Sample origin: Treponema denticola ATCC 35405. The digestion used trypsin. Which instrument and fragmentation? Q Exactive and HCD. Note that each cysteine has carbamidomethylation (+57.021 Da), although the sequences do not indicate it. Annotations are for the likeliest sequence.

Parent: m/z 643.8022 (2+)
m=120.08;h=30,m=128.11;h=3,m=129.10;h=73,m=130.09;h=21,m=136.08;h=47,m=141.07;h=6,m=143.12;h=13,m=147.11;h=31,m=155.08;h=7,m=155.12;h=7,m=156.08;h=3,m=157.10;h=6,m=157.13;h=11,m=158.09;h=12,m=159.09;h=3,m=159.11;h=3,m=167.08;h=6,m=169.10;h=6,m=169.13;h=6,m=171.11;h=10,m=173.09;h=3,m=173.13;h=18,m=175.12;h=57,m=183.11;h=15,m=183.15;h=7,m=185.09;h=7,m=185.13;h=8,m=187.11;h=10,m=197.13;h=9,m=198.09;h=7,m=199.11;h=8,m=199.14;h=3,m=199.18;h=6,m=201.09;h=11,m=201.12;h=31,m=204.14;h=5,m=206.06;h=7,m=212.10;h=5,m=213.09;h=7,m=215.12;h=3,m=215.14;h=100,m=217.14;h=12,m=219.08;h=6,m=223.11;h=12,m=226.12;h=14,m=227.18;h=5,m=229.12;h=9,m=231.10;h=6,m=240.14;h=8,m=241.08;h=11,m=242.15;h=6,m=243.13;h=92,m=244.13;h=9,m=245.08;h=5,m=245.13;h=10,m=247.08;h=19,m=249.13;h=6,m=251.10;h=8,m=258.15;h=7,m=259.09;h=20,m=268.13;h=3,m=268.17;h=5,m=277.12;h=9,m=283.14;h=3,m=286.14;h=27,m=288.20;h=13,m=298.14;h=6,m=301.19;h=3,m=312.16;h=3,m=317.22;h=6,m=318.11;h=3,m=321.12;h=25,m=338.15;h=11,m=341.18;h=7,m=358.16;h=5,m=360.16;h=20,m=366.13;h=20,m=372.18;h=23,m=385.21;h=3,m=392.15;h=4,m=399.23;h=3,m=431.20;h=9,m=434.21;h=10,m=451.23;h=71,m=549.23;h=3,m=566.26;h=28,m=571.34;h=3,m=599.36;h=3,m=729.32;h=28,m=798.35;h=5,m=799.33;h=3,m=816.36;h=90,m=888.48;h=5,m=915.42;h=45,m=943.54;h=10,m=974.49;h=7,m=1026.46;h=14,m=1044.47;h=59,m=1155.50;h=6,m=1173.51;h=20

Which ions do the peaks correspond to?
{"215.14": "a_2", "243.13": "b_2", "816.36": "y_6", "451.23": "y_3", "1044.47": "y_8", "175.12": "y_1", "136.08": "immonium Y", "915.42": "y_7", "201.12": "int. EV-CO", "729.32": "y_5", "566.26": "y_4", "321.12": "y_2-NH3", "372.18": "b_3", "259.09": "int. EE", "1173.51": "y_9", "366.13": "int. SYD", "1026.46": "y_8-H2O", "158.09": "y_1-NH3", "223.11": "int. SY-CO", "338.15": "y_2", "241.08": "int. EE-H2O", "187.11": "int. VS", "434.21": "y_3-NH3", "229.12": "int. EV", "277.12": "int. IM[Dioxidation]", "251.10": "int. SY", "231.10": "int. EE-CO", "1155.50": "y_9-H2O", "169.10": "int. VS-H2O", "249.13": "int. IM[Dioxidation]-CO", "798.35": "y_6-H2O", "358.16": "int. EEV", "392.15": "int. DIM[Dioxidation]", "159.11": "int. VS-CO", "549.23": "y_4-NH3", "799.33": "y_6-NH3"}

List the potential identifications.
IEEVSYDIM[Dioxidation]R
Match probability: 90%

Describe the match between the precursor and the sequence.
m/z (calc) = 643.8003; error = +3.0 ppm.

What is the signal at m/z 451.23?
m/z 451.23 is identified as y_3, representing the last 3 residues (IMR), charge 1+.

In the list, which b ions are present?
b2 and b3.